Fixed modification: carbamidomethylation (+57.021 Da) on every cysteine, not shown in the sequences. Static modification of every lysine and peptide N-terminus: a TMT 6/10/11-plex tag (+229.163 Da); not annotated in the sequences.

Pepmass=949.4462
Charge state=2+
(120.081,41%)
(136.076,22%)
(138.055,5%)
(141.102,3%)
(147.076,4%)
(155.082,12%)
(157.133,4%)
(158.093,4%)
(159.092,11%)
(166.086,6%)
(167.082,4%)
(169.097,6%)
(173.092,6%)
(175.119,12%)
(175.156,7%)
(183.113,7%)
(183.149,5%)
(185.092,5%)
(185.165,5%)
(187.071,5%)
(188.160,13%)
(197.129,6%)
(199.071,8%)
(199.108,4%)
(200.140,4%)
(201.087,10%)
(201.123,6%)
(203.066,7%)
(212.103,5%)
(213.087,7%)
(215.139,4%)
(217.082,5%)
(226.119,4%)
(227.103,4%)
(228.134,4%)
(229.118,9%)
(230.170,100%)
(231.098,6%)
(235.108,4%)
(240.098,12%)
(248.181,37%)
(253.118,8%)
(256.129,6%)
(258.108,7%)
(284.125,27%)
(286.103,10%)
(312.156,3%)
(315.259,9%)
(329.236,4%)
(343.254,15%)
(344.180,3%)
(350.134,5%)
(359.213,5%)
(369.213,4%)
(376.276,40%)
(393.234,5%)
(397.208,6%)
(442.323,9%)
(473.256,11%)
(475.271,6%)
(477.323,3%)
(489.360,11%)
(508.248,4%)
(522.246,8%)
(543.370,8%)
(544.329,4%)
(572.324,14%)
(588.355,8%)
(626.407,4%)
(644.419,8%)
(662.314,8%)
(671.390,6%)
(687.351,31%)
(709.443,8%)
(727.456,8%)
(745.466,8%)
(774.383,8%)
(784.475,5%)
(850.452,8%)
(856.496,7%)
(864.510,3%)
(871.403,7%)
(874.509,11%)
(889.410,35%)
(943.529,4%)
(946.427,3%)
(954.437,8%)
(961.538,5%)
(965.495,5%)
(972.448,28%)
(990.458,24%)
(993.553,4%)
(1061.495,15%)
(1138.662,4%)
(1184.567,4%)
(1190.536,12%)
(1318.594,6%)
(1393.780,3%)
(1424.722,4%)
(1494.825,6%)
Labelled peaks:
cleaved tag: 230.170
imm(F): 120.081
b6: 889.410
b4: 687.351
b7-H2O: 972.448
b7: 990.458
b8: 1061.495
b3: 572.324
b9: 1190.536
b2: 473.256
y2: 253.118
b5: 774.383
b6-H2O: 871.403
y1: 166.086
b10: 1318.594
b1: 359.213
y3-H2O: 350.134
y2-H2O: 235.108
a3: 544.329
Proposed peptides: {"ENVDSDTAEQVIDSF": "99%"}
Monoisotopic mass: 1896.8792 Da
Cleavages seen: 12 of 14
Termini: one end was not made by the enzyme

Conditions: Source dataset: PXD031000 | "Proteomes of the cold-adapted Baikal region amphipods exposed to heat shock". Experimental condition: organism: Eulimnogammarus verrucosus; material: whole body; mixed conditions: heat shock (24.6 °C, 24 h), control 6 °C before and after exposition, pooled reference. Enzyme used for proteolysis: trypsin. The spectra were recorded on Q Exactive. Where isotope peaks gave a fragment's charge, it was converted to its singly charged m/z.